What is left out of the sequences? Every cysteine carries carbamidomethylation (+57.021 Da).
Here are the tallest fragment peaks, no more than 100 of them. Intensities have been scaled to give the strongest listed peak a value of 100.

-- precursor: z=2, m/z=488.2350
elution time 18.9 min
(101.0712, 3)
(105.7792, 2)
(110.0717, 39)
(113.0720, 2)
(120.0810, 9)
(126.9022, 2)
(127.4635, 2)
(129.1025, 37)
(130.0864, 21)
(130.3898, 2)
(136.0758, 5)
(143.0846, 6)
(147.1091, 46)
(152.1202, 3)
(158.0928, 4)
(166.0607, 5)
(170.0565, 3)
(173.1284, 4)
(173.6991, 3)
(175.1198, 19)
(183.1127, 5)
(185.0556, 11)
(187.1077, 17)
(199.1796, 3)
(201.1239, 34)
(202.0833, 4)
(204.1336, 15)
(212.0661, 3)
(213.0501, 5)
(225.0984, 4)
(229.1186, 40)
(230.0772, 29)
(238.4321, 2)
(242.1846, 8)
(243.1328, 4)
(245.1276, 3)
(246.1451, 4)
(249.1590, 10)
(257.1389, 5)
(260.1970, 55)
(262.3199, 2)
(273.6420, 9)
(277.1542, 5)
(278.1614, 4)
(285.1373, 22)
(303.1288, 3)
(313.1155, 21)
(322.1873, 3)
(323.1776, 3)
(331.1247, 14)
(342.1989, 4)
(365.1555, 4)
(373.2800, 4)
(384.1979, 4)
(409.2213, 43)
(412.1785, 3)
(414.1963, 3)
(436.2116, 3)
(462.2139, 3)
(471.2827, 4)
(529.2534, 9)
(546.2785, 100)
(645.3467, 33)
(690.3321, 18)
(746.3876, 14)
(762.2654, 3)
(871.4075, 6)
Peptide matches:
  DNTVHSFR, 0.99
Molecular formula: C41H62N14O14; Calculated monoisotopic mass: 974.4570 Da; Precursor error: -1.6 ppm; Bonds covered: 6 of 7; Protein's organism: Homo sapiens
Fragment ions: 110.07 = imm H; 120.08 = imm F; 158.09 = y1-NH3; 173.13 = internal TV-CO; 175.12 = y1; 183.11 = internal TV-H2O; 201.12 = internal TV; 202.08 = a2; 212.07 = b2-H2O; 213.05 = b2-NH3; 225.10 = internal HS; 230.08 = b2; 273.64 = y4++; 303.13 = a3; 313.12 = b3-H2O; 322.19 = y2; 323.18 = y5++; 331.12 = b3; 409.22 = y3; 412.18 = b4-H2O; 529.25 = y4-NH3; 546.28 = y4; 645.35 = y5; 746.39 = y6

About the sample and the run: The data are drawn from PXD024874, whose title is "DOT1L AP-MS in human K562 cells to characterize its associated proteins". The sample originates from Homo sapiens. Large-scale co-immunoprecipitation from K562 nuclear extract with DOT1L or IgG antibody; proteins analysed by LC-MS/MS on a Q Exactive. Recorded for this sample: strain: K562; material: nuclear extract; extract: co-immunoprecipitation. Enzyme: trypsin. Which instrument? Q Exactive.